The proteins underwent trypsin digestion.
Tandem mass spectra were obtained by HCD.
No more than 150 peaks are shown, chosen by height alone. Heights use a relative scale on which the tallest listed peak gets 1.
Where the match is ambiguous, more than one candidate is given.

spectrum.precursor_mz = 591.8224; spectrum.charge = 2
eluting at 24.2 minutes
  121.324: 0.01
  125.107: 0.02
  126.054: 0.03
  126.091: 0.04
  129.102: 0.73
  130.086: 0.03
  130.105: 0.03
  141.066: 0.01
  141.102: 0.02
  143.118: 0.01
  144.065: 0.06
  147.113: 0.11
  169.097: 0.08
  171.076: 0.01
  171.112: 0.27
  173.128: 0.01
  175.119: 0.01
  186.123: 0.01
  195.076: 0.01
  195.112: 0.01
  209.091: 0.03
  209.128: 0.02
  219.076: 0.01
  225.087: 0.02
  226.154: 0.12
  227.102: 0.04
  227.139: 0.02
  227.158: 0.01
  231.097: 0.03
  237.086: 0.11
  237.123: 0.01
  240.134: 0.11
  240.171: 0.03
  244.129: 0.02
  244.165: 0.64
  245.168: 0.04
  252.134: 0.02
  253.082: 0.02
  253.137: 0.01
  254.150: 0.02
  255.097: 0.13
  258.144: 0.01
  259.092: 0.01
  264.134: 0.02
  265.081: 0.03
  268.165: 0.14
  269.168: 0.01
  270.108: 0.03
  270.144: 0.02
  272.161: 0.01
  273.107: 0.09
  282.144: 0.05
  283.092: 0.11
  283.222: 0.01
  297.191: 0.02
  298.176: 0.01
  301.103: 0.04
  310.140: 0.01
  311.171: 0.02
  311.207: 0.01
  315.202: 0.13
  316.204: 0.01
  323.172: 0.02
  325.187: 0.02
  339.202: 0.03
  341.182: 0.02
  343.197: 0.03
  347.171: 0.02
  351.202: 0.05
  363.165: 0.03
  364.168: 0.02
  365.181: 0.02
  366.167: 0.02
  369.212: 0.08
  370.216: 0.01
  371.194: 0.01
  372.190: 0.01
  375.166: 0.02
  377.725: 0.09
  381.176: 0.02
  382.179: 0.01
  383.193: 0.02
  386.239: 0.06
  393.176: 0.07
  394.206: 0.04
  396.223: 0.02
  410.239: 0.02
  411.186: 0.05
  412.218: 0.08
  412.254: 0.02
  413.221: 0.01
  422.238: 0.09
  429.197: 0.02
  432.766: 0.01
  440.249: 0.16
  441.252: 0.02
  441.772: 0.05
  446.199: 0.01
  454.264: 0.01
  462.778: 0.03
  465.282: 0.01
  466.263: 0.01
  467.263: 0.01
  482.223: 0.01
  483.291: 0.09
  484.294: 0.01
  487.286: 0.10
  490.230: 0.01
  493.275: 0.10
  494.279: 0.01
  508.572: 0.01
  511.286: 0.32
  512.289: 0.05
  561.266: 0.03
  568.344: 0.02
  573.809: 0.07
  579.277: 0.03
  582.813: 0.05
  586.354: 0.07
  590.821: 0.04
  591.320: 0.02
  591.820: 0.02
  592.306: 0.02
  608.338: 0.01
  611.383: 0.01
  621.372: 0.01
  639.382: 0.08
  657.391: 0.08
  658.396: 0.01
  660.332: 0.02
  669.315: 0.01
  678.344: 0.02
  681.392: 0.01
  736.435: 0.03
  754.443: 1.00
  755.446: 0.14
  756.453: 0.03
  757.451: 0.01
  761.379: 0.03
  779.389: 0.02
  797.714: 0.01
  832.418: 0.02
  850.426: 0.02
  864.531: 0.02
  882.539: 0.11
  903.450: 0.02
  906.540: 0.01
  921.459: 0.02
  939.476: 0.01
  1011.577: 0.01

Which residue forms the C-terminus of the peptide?
Lysine, written K.

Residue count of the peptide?
Length: 11 residues.

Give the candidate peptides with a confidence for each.
[Acetyl]-EEKPAVTAAPK
Assignment confidence: 99%
Not ruled out: nothing close

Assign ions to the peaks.
y8 at 754.443, y1-18 at 129.102, y2 at 244.165, internal-PAVTAA at 511.286, internal-AV at 171.112, internal-PAVTA at 440.249, y8 M+1 at 755.446, internal-PAV at 268.165, y3 at 315.202, y2-18 at 226.154, y9 at 882.539, y1 at 147.113, internal-AAP at 240.134, b2-18 at 283.092, y5 at 487.286, y8(2+) at 377.725, a2 at 273.107, y4-17 at 369.212, y7 at 657.391, internal-PA at 169.097, y7-18 at 639.382, y6 at 586.354, a1 at 144.065, y4 at 386.239, p-18(2+) at 582.813, y9(2+) at 441.772, b3-18 at 411.186, internal-PAVTAA M+1 at 512.289, y2 M+1 at 245.168, b2 at 301.103, y1-18 M+1 at 130.105, y8-18 at 736.435, y8 M+2 at 756.453, y1-17 at 130.086, b5-18 at 579.277, internal-AVTA at 343.197, internal-TAAP at 341.182, p(2+) at 591.820, b6-18 at 678.344, internal-PA-28 at 141.102, b8-18 at 850.426, y3-18 at 297.191, y6-18 at 568.344, b3 at 429.197, internal-AVT-18 at 254.150, b9-18 at 921.459, b7-18 at 779.389, y9-18 at 864.531, y2-17 at 227.139, internal-PAVTA M+1 at 441.252, internal-TAA at 244.129, y7 M+1 at 658.396, y10 at 1011.577, y8 M+3 at 757.451, internal-AVT at 272.161, y4-17 M+1 at 370.216, y2-18 M+1 at 227.158, y3-17 at 298.176, internal-EK at 258.144, internal-AV-28 at 143.118, b9 at 939.476, y9-18(2+) at 432.766, y3 M+1 at 316.204, internal-PAV M+1 at 269.168

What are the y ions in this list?
y1, y2, y3, y4, y5, y6, y7, y8, y9 and y10.